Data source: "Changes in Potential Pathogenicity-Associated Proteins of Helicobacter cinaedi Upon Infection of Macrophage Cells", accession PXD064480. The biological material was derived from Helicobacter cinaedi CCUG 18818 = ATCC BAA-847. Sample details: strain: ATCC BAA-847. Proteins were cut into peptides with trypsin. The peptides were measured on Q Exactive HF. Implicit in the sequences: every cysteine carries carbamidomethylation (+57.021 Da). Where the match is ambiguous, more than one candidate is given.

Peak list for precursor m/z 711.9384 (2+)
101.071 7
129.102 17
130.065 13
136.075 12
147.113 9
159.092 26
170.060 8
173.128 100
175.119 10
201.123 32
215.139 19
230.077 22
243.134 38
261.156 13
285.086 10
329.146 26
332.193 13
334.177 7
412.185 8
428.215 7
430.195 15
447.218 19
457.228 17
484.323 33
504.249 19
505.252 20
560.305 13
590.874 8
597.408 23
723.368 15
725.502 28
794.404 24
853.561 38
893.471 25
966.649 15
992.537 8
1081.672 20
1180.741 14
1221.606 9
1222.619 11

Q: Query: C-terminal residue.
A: Arginine (R).

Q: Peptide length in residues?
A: Number of residues: 12.

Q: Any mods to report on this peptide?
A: The answer is no.

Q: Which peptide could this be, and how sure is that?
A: LEVDIQKLPIVR
Confidence in the match: 99%

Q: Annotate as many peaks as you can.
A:
101.071: imm. Q
175.119: y1
215.139: a2
243.134: b2
457.228: b4
484.323: y4
590.874: y10(2+)
597.408: y5
725.502: y6
853.561: y7
966.649: y8
1081.672: y9
1180.741: y10
Further peaks fit a co-eluting peptide: TVNDVVAYIDANK, 2+, precursor 711.37. Ions: y1 147.113, b2 201.123, y2 261.156, y3 332.193, b4 430.195, y4 447.218, y5 560.305, y6 723.368, y7 794.404, y8 893.471, y9 992.537, y11 1221.606